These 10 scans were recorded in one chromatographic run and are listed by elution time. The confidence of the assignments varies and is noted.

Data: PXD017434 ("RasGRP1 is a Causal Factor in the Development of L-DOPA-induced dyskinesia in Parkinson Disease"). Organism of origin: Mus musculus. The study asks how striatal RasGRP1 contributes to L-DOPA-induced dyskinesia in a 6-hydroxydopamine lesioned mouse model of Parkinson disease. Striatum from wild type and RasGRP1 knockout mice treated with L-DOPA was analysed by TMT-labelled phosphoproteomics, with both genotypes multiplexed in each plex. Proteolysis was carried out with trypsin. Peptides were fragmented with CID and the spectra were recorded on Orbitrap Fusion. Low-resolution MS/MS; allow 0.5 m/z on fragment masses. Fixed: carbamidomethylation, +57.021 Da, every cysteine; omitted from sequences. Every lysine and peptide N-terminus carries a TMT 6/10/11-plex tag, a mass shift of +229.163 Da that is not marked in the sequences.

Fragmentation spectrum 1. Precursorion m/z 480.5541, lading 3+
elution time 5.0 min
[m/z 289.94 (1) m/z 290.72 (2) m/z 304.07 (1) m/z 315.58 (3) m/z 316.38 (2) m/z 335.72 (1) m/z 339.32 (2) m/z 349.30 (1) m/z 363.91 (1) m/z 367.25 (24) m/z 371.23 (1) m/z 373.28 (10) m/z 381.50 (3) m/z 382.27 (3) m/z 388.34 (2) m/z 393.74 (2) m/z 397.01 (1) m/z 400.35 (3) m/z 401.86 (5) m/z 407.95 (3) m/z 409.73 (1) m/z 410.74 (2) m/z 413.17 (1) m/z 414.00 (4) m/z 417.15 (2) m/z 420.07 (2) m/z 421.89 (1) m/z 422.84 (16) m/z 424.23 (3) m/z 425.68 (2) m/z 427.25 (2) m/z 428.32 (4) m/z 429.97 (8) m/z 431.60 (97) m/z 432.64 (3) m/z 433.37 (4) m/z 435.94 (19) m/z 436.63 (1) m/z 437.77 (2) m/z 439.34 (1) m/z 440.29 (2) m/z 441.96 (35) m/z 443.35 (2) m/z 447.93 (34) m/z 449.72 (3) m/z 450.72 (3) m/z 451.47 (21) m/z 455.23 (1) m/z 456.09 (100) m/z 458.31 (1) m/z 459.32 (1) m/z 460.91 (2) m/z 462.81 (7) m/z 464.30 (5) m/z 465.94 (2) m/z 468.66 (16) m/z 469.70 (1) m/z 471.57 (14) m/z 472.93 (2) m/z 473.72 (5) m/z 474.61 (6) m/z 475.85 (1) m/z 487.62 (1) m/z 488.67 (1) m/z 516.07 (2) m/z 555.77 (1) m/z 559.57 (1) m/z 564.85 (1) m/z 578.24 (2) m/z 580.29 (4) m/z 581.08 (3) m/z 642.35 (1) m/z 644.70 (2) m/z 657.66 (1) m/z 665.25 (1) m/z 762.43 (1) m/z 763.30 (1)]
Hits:
1) HGSS(+79.97)PSTGASSR: likely
2) HGS(+79.97)SPSTGASSR: unlikely
Positional isomers that this scan does not fully resolve.
Annotation, taking the likeliest candidate: 290.72 b4-H3PO4^2, 367.25 b1, 422.84 b6-H2O^2, 424.23 b2, 431.60 b6^2, 433.37 b7-H3PO4^2, 447.93 precursor-H3PO4^3, 578.24 y6, 580.29 b4-H3PO4

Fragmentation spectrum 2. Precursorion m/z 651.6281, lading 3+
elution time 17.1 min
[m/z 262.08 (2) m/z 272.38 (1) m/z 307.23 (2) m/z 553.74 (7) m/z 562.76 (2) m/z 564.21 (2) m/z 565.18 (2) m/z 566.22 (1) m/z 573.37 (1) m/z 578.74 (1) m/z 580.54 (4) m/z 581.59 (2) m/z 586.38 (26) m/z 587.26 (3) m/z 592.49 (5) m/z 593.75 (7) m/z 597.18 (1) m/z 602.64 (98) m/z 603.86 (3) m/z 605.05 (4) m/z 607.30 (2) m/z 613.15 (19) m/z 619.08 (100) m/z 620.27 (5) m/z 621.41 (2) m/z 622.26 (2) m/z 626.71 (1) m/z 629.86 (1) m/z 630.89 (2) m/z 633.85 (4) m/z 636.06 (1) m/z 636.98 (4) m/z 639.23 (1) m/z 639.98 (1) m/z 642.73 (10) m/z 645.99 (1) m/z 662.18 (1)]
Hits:
1) S(+79.97)VS(+79.97)PHRGDDQGRPR: probable
Annotation: 613.15 b8^2 or y5, 619.08 precursor-H3PO4^3

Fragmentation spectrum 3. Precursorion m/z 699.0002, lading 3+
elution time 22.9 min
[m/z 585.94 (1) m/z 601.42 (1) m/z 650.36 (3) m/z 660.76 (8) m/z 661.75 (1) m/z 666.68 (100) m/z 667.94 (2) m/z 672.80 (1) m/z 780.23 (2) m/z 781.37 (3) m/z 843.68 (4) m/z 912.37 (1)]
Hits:
1) ETSKEPAEGGDGS(+79.97)HR: likely
2) ETS(+79.97)KEPAEGGDGSHR: unlikely
Positional isomers that this scan does not fully resolve.
Annotation, taking the likeliest candidate: 666.68 precursor-H3PO4^3, 843.68 b13-H3PO4^2

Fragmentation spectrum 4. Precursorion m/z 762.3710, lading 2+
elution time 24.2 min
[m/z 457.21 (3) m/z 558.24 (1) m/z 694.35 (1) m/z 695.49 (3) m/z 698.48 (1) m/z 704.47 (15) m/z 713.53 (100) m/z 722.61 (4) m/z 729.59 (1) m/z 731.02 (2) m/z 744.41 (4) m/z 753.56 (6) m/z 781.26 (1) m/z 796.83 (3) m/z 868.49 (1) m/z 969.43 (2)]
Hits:
1) TGS(+79.97)TSSSSSGK: possible
2) T(+79.97)GSTSSSSSGK: unlikely
Positional isomers that this scan does not fully resolve.
Annotation, taking the likeliest candidate: 457.21 b3-H3PO4, 558.24 b4-H3PO4, 713.53 precursor-H3PO4^2, 753.56 precursor-H2O^2, 969.43 y8

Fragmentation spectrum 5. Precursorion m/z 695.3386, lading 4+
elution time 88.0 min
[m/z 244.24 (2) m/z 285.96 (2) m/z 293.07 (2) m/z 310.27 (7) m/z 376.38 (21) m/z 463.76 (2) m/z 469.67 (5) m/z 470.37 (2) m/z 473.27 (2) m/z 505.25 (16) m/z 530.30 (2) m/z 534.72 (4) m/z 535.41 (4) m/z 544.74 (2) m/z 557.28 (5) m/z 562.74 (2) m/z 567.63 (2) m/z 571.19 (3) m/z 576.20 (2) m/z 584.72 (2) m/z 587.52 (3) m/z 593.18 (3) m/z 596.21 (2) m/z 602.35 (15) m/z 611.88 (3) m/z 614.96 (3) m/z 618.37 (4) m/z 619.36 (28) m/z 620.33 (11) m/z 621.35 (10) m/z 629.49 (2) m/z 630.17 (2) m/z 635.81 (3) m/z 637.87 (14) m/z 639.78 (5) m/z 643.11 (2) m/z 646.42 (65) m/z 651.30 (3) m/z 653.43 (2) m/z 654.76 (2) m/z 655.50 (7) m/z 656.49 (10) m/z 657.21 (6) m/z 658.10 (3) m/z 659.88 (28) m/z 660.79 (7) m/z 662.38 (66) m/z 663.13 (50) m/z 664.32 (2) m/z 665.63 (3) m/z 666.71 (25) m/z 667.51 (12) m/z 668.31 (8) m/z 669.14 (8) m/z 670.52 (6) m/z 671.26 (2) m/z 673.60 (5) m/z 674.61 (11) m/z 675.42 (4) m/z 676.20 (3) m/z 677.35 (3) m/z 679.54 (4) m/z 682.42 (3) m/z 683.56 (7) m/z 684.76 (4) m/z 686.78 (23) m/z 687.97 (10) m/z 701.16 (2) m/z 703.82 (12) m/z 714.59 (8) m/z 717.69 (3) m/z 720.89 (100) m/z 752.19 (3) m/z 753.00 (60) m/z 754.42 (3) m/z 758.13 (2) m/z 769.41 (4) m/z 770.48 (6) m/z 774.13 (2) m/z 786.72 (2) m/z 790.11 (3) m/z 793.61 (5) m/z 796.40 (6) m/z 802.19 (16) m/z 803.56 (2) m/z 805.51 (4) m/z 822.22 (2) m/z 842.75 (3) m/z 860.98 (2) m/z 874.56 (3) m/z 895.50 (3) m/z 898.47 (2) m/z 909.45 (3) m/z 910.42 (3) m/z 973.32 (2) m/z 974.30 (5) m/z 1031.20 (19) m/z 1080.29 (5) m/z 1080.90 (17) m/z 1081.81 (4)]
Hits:
1) YVES(+79.97)DDEKPTDENVNEK: probable
Annotation: 376.38 y1, 505.25 y2, 602.35 y3-NH3, 619.36 y3, 620.33 y3 13C, 637.87 y9^2, 703.82 b8-H3PO4^2, 753.00 b8^2, 1031.20 b13^2, 1080.90 b14^2

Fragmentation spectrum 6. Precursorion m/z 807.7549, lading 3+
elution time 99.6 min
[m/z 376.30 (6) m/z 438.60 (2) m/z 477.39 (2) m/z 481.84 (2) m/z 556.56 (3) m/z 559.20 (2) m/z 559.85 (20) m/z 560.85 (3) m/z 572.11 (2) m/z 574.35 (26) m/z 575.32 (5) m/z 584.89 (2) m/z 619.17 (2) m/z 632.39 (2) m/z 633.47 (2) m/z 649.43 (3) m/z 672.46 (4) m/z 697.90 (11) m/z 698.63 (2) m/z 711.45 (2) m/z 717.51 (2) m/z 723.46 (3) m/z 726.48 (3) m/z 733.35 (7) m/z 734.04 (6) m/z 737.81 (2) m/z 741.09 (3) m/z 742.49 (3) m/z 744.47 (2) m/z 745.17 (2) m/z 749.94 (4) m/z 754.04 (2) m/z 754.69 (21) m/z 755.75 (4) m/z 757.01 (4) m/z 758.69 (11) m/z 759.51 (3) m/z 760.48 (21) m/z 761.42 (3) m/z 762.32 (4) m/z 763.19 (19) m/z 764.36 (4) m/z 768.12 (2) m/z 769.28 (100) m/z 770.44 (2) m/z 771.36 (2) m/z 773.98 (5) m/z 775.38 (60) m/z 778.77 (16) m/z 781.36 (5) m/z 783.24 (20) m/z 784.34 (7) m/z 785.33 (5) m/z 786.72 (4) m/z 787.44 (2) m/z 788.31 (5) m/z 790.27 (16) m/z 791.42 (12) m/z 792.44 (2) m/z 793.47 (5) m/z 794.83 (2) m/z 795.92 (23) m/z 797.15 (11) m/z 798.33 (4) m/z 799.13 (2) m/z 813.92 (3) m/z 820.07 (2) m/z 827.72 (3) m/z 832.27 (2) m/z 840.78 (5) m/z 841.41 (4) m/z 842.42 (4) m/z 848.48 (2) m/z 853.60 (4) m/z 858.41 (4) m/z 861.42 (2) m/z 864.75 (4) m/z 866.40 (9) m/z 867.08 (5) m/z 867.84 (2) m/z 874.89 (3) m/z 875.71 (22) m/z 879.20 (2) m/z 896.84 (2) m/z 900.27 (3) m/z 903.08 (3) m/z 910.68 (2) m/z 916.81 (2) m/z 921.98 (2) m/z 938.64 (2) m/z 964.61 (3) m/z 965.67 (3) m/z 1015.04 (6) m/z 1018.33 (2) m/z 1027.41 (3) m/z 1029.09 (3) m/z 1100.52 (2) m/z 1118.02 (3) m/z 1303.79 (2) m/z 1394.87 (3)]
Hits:
1) KSTVEDFEANTS(+79.97)PTK: confident
Annotation: 376.30 y1, 477.39 y2, 559.85 b6^2, 574.35 y3, 575.32 y3 13C, 697.90 b8^2, 744.47 y5-H3PO4, 775.38 precursor-H3PO4^3, 790.27 b10^2, 842.42 y5, 858.41 y6-H3PO4, 875.71 b12-H3PO4^2, 1027.41 y7, 1394.87 b8

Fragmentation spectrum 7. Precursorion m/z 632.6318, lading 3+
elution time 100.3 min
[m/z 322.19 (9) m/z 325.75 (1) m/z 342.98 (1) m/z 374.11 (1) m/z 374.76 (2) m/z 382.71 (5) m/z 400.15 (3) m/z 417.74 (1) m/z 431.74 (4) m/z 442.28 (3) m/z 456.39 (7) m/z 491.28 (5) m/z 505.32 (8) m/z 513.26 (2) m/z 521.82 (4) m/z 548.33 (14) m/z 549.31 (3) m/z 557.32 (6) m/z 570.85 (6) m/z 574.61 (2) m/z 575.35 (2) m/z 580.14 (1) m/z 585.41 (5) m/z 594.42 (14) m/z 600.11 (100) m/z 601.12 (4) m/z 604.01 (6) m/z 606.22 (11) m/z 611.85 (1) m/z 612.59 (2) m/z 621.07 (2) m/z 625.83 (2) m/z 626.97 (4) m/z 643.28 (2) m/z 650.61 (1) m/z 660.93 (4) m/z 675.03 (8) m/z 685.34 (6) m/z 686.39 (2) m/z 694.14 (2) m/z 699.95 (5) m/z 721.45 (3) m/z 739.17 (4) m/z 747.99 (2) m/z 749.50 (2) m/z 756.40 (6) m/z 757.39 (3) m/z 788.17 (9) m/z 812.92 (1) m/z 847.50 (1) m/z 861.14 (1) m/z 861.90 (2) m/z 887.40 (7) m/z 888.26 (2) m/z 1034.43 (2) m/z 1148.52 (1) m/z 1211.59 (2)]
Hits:
1) TS(+79.97)IHNFMAHPEFR: likely
2) T(+79.97)SIHNFMAHPEFR: unlikely
Positional isomers that this scan does not fully resolve.
Annotation, taking the likeliest candidate: 322.19 y2, 382.71 b5-H3PO4^2, 400.15 b2-H3PO4, 431.74 b5^2, 456.39 b6-H3PO4^2, 505.32 b6^2, 521.82 b7-H3PO4^2, 548.33 y4, 549.31 y4 13C, 557.32 b8-H3PO4^2, 570.85 b7^2, 600.11 precursor-H3PO4^3, 606.22 b8^2, 685.34 y5, 686.39 y5 13C, 699.95 y11^2, 756.40 y6, 757.39 y6 13C, 788.17 b11^2, 887.40 y7, 888.26 y7 13C, 1148.52 y9, 1211.59 b8

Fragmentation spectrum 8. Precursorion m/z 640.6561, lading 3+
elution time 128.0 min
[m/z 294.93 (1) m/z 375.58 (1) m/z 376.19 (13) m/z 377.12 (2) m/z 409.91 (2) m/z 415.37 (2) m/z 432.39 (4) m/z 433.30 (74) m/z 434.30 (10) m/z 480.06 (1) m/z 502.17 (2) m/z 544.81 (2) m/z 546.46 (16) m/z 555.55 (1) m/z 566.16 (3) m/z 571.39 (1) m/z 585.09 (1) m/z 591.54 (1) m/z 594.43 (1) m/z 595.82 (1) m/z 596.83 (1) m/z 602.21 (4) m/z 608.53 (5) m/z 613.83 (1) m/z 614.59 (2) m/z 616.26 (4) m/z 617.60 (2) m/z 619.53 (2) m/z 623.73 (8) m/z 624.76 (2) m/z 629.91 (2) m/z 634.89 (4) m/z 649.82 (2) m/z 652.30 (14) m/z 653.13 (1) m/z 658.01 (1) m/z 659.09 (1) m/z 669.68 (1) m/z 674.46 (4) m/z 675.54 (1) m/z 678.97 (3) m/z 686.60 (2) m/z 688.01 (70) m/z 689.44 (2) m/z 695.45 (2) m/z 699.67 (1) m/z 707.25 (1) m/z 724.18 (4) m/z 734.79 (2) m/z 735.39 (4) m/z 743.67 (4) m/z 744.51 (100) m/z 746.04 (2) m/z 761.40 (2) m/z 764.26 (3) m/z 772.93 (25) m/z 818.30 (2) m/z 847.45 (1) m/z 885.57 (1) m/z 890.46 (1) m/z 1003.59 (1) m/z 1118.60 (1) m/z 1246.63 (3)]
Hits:
1) SS(+79.97)SSTMLDGAGALGK: unlikely
2) SSS(+79.97)STMLDGAGALGK: unlikely
3) S(+79.97)SSSTMLDGAGALGK: unlikely
4) SSSS(+79.97)TMLDGAGALGK: unlikely
Positional isomers that this scan does not fully resolve.
Annotation, taking the likeliest candidate: 376.19 y1, 377.12 y1 13C, 433.30 y2, 434.30 y2 13C, 546.46 y3, 617.60 y4, 634.89 precursor-H2O^3, 652.30 b11^2, 674.46 y5, 675.54 y5 13C, 678.97 b12-H2O^2, 688.01 b12^2, 724.18 b14-H3PO4^2, 735.39 b13-H2O^2, 744.51 b13^2, 772.93 b14^2, 1246.63 b10

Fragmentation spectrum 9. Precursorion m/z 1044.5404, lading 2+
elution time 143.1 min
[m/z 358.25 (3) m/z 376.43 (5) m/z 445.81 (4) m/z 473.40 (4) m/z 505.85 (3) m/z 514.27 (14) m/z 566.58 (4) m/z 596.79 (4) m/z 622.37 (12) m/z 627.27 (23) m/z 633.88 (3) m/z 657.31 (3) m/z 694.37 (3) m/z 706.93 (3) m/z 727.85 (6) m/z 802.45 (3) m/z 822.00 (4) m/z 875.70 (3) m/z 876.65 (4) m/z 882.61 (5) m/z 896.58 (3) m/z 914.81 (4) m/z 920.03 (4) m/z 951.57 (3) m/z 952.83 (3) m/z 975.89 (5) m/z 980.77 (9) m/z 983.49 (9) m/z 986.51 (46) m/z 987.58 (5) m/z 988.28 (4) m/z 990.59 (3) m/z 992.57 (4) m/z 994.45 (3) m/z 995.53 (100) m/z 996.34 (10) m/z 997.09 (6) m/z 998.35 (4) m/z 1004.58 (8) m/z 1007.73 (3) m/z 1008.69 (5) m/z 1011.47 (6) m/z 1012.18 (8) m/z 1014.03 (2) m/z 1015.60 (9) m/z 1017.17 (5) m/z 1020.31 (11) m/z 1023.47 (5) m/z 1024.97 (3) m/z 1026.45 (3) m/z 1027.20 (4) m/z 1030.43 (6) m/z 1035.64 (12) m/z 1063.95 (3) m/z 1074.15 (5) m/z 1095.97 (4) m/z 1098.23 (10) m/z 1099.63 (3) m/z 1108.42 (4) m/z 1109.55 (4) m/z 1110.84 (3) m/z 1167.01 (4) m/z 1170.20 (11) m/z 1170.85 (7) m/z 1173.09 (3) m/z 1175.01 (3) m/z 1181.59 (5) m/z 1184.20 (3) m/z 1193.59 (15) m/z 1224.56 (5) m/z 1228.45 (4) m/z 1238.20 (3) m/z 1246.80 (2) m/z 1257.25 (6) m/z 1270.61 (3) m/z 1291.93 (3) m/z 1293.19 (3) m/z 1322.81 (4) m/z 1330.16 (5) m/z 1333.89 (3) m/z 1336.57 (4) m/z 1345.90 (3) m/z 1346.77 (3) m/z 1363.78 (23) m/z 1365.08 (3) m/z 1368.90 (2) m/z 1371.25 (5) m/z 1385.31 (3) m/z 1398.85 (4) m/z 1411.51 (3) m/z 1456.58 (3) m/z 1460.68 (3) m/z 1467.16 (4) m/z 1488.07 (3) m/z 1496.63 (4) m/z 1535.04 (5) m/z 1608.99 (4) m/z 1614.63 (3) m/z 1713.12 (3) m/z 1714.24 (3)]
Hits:
1) QSS(+79.97)LPGTGGVASDFVK: possible
2) QS(+79.97)SLPGTGGVASDFVK: possible
Positional isomers that this scan does not fully resolve.
Annotation, taking the likeliest candidate: 376.43 y1, 514.27 b3-H3PO4, 622.37 y3, 627.27 b4-H3PO4, 882.61 b7-H3PO4, 980.77 b7, 994.45 y7, 995.53 precursor-H3PO4^2, 1020.31 b8-NH3, 1035.64 precursor-H2O^2, 1193.59 b10, 1346.77 y12-NH3, 1363.78 y12, 1368.90 b13-H3PO4

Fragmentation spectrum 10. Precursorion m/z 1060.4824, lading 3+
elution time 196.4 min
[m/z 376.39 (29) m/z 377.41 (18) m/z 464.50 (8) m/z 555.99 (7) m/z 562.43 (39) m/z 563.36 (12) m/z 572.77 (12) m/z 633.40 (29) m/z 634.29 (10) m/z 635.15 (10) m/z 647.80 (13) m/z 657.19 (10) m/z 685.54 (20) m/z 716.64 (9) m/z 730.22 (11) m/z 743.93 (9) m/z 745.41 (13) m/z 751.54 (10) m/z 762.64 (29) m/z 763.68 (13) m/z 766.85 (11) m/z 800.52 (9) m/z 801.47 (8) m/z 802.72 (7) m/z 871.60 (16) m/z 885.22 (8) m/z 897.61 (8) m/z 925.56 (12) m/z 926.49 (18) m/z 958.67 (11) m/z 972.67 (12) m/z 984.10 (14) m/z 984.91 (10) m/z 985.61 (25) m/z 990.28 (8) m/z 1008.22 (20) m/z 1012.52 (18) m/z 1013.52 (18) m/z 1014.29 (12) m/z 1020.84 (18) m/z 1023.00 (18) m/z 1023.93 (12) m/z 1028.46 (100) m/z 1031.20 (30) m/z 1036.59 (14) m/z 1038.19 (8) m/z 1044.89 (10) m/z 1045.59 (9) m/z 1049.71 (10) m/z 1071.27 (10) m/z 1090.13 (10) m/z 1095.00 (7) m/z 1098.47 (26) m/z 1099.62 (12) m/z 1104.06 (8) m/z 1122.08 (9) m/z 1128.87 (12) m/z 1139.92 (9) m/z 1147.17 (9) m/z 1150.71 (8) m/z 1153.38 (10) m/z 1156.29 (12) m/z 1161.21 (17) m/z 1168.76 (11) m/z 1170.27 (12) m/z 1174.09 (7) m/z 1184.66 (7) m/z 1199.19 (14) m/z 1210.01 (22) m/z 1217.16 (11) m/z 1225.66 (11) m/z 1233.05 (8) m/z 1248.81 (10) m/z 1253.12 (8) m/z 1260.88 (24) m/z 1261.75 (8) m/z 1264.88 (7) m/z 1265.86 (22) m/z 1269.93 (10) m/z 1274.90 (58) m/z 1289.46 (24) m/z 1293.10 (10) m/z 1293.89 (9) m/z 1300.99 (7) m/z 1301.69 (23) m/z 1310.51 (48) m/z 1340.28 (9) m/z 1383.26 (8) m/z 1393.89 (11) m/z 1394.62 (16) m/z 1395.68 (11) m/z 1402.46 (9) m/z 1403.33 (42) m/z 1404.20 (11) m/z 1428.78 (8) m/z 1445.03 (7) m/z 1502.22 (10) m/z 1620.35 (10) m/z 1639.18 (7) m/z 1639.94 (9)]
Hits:
1) SLAALDALNT(+79.97)DDENDEEEYEAWK: confident
Annotation: 376.39 y1, 562.43 y2, 563.36 y2 13C, 633.40 y3, 634.29 y3 13C, 685.54 b5, 762.64 y4, 763.68 y4 13C, 800.52 b6, 871.60 b7, 925.56 y5, 1036.59 y6-H2O, 1049.71 y15-H3PO4^2, 1098.47 y15^2 or b9, 1199.19 y18-H3PO4^2, 1260.88 b21-H3PO4^2, 1340.28 y20^2, 1394.62 b11, 1395.68 b11 13C